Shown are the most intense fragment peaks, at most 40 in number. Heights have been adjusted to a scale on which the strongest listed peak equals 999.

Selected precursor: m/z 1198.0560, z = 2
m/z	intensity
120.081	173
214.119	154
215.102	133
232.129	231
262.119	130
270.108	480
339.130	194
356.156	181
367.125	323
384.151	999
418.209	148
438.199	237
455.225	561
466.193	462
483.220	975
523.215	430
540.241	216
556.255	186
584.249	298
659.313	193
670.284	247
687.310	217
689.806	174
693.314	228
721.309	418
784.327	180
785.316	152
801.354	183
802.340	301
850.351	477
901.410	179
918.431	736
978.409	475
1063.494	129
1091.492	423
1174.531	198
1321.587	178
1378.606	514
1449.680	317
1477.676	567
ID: SVEMHHEQLTEGVPGDNVGFNV
Posterior probability: 90%
Chemical formula: C102H155N29O36S
Monoisotopic mass: 2394.0910 Da
Error: +2.7 ppm
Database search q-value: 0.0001
Observed mass: 2394.097 Da
Annotated peaks:
120.081	173	immonium F
214.119	154	y2-H2O
215.102	133	y2-NH3
232.129	231	y2
262.119	130	?
270.108	480	int. PGD
339.130	194	?
356.156	181	?
367.125	323	?
384.151	999	int. PGDN
418.209	148	y4-H2O
438.199	237	?
455.225	561	?
466.193	462	?
483.220	975	int. PGDNV
523.215	430	?
540.241	216	int. PGDNVG
556.255	186	a5
584.249	298	b5
659.313	193	?
670.284	247	?
687.310	217	?
689.806	174	b12(2+)
693.314	228	a6
721.309	418	b6
784.327	180	?
785.316	152	?
801.354	183	?
802.340	301	?
850.351	477	b7
901.410	179	y9-NH3
918.431	736	y9
978.409	475	b8
1063.494	129	a9
1091.492	423	b9
1174.531	198	b10-H2O
1321.587	178	b11
1378.606	514	b12
1449.680	317	a13
1477.676	567	b13

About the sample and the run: Live conidia washed in ammonium bicarbonate, shaved with trypsin for 5 min, filtered and dried; secreted proteins purified by C4 SPE and digested. Nano-RSLC C18 reversed-phase, Q Exactive Plus/HF, positive mode, Top10 DDA with HCD. Sample details: organism: Alternaria alternata; material: resting conidia. Proteins were proteolysed with trypsin.